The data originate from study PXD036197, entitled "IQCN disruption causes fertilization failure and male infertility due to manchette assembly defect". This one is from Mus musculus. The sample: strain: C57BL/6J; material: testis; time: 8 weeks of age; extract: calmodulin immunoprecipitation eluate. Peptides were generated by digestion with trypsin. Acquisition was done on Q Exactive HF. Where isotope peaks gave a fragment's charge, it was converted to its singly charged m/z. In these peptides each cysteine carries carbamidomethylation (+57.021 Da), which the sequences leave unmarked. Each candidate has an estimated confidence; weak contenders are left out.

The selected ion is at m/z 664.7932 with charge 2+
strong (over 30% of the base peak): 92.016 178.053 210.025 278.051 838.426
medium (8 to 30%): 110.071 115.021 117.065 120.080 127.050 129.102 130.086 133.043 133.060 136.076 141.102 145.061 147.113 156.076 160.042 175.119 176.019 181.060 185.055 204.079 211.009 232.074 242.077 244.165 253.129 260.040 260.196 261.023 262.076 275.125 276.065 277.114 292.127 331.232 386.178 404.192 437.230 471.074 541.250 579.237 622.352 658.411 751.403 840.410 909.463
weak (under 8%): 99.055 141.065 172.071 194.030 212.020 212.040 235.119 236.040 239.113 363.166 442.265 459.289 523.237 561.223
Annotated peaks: 147.113 -> y1, 260.196 -> y2, 331.232 -> y3, 459.289 -> y4, 622.352 -> y5, 751.403 -> y6, 838.426 -> y7, 909.463 -> y8, 145.061 -> b2, 129.102 -> y1-H2O, 130.086 -> y1-NH3, 442.265 -> y4-NH3, 127.050 -> b2-H2O, 242.077 -> b3-H2O, 117.065 -> a2, 363.166 -> YQA internal, 133.043 -> C(cam) immonium, 136.076 -> Y immonium
Top hit: GSDCASEYQALK 0.99
Modifications: only the fixed ones
Calculated mass: 1327.5714 Da
Matched intensity: 32%
Backbone bonds with an ion: 9 of 11
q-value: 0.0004
Protein match: Expressed sequence AU015836 (AU015836, B1ASY6)
Location: 84-95
Taxon: Mus musculus
Precursor neutral mass: 1327.572 Da
Residues whose order the peaks leave open: G1-S2, D3-C4